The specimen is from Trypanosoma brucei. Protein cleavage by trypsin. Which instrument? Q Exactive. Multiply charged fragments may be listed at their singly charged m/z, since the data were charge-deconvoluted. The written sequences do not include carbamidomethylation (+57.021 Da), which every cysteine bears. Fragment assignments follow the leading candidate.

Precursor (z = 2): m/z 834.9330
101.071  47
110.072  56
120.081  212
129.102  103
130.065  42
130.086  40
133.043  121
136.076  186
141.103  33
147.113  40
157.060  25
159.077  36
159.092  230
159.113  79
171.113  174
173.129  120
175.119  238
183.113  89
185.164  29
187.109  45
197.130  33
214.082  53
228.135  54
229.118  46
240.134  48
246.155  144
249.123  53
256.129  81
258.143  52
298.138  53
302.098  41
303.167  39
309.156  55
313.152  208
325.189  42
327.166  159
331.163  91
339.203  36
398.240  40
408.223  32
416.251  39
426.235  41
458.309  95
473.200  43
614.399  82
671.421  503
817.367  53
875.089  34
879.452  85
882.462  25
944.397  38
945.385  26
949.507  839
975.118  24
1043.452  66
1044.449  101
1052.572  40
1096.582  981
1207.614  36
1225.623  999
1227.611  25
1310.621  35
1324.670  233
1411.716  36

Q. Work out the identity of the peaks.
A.
ion	m/z
imm(F)	120.08
imm(Y)	136.08
int(SV-CO)	159.11
b2+	171.11
y1+	175.12
int(SV)	187.11
int(VE)	229.12
b3-H2O+	240.13
y2+	246.16
b3+	258.14
b4-H2O+	327.17
int(GSSV)	331.16
b5-H2O+	426.24
y4+	458.31
y6+	614.40
y7+	671.42
b8-H2O+	817.37
y9+	949.51
y10+	1096.58
y11-H2O+	1207.61
y11+	1225.62
y13+	1411.72

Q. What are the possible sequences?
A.
1. IGSSVEFDYGGVLVAR | 0.99

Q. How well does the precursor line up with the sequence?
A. The m/z calculates to 834.9332, so the error is -0.3 ppm.

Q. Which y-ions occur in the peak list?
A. y1, y2, y4, y6, y7, y9, y10, y11 and y13.

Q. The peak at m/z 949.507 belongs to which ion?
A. m/z 949.507 = y9+; the last 9 residues (DYGGVLVAR), charge 1+.